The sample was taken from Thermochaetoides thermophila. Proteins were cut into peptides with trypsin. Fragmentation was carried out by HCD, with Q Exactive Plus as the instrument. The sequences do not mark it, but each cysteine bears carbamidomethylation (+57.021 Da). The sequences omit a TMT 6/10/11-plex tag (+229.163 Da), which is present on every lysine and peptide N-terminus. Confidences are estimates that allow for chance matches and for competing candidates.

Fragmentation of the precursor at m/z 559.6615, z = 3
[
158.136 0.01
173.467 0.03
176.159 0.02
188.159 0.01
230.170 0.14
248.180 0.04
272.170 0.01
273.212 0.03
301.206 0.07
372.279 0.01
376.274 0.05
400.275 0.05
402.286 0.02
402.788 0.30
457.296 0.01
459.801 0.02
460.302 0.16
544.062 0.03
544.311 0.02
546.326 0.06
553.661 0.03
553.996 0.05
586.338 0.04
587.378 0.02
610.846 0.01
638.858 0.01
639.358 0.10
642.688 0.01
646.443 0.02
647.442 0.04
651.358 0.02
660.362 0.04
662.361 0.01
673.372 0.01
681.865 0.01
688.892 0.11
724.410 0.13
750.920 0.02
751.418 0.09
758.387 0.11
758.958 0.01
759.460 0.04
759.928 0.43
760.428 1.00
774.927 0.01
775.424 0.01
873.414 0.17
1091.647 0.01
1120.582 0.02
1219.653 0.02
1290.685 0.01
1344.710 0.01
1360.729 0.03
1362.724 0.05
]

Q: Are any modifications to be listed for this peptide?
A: No, none.

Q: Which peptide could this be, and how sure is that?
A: AVGEGDDAKK
Estimated confidence: 0.99

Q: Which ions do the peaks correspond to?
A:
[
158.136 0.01 unassigned
173.467 0.03 unassigned
176.159 0.02 unassigned
188.159 0.01 unassigned
230.170 0.14 tag ion
248.180 0.04 unassigned
272.170 0.01 unassigned
273.212 0.03 a1
301.206 0.07 b1
372.279 0.01 a2
376.274 0.05 y1
400.275 0.05 b2
402.286 0.02 unassigned
402.788 0.30 y3++
457.296 0.01 b3
459.801 0.02 unassigned
460.302 0.16 y4++
544.062 0.03 unassigned
544.311 0.02 unassigned
546.326 0.06 y6++
553.661 0.03 precursor-H2O+++
553.996 0.05 precursor-H2O+++ M+1
586.338 0.04 b4
587.378 0.02 unassigned
610.846 0.01 y7++
638.858 0.01 unassigned
639.358 0.10 y8++
642.688 0.01 unassigned
646.443 0.02 unassigned
647.442 0.04 unassigned
651.358 0.02 b9++
660.362 0.04 unassigned
662.361 0.01 unassigned
673.372 0.01 unassigned
681.865 0.01 unassigned
688.892 0.11 y9++
724.410 0.13 unassigned
750.920 0.02 unassigned
751.418 0.09 unassigned
758.387 0.11 b6
758.958 0.01 unassigned
759.460 0.04 unassigned
759.928 0.43 unassigned
760.428 1.00 unassigned
774.927 0.01 unassigned
775.424 0.01 unassigned
873.414 0.17 b7
1091.647 0.01 y6
1120.582 0.02 unassigned
1219.653 0.02 unassigned
1290.685 0.01 unassigned
1344.710 0.01 unassigned
1360.729 0.03 unassigned
1362.724 0.05 unassigned
]